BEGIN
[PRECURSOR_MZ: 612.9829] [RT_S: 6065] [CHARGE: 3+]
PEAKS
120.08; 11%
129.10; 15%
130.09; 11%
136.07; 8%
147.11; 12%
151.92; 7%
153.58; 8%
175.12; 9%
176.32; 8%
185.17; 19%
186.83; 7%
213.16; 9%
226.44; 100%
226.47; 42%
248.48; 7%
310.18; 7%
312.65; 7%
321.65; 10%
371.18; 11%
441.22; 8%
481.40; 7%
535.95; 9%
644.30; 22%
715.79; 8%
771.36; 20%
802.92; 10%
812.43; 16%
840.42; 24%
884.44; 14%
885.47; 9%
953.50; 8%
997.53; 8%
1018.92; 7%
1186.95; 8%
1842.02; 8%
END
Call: VDREGSPVLLNCLMYK
Certainty: 0.99
Other contenders: nothing close
PTMs: none
Chemical formula: C80H133N21O24S2
Calculated monoisotopic mass: 1835.9274 Da
Error: -0.3 ppm
Matched intensity: 39%
Backbone bonds with an ion: 8 of 15
Source protein: Dolichyl-diphosphooligosaccharide--protein glycosyltransferase subunit STT3A (STT3A, P46977)
Order not fixed by the main ion series: V1-S6, N11-L13
Ion assignments: b8 840.42 | b6 644.30 | y6 771.36 | a8 812.43 | y1-H2O 129.10 | y7 884.44 | y1 147.11 | b7^2 371.18 | y1-NH3 130.09 | y14-H2O^2 802.92 | y8 997.53 | b9 953.50 | y3 441.22 | immonium Y 136.07 | y2 310.18

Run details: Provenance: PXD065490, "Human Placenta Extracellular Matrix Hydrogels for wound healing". organism=Homo sapiens. Conditions of this sample: material: decellularized placental extracellular matrix. Digestion: trypsin. The peptides were measured on Orbitrap Exploris 480.